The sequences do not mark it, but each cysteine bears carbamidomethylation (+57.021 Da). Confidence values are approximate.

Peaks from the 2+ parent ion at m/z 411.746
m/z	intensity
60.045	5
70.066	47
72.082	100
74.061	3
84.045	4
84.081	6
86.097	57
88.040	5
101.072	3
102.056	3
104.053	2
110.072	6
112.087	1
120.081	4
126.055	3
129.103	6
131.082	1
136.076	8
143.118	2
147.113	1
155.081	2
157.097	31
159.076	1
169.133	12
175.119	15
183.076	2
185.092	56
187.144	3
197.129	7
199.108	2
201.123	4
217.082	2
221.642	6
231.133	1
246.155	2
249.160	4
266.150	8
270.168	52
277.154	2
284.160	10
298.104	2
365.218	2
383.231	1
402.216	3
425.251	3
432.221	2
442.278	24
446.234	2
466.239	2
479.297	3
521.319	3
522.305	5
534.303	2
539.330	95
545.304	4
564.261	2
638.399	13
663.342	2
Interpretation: SPVPPAVR
How sure: 0.99
Modified residues: none
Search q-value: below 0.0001
Organism: Myxococcus xanthus
Precursor neutral mass: 821.477 Da
Stretches of unproven order: S1-P2, P5-V7
Ion assignments: 60.05 [a1]; 70.07 [immonium P]; 72.08 [immonium V]; 112.09 [immonium R-NH3]; 157.10 [a2]; 169.13 [internal-PV-CO]; 175.12 [y1]; 185.09 [b2]; 197.13 [internal-PV]; 221.64 [y4^2]; 266.15 [b3-H2O]; 270.17 [y5^2]; 284.16 [b3]; 365.22 [internal-VPPA]; 425.25 [y4-NH3]; 442.28 [y4]; 522.31 [y5-NH3]; 539.33 [y5]; 638.40 [y6]

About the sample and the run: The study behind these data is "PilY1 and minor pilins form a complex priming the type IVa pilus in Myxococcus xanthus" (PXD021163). The specimen is from Myxococcus xanthus DK 1622. Recorded for this sample: strain: DK1622 derivative. Digestion enzyme: trypsin. MS instrument: Q Exactive.